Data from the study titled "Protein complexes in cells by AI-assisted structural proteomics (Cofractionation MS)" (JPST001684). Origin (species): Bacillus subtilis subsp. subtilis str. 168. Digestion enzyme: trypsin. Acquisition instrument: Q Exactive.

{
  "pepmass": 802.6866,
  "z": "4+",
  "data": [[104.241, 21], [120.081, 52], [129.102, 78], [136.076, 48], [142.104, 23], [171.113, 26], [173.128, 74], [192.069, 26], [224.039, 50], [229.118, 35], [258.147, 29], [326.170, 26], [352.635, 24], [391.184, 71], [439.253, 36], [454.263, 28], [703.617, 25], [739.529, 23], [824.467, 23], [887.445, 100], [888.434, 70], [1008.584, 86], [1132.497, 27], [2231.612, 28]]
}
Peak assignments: [(391.184, "y3 +DEK"), (887.445, "y8"), (824.467, "b7"), (1008.584, "b9 +AI"), (129.102, "y1-H2O"), (258.147, "y2-H2O"), (439.253, "b8-H2O 2+"), (326.170, "internal PDI"), (454.263, "internal KPDI"), (120.081, "imm. F")]
Plausible peptides:
1. QRLNIAQAIFEKPDILLLDEPTNAIDEK, about even, 60%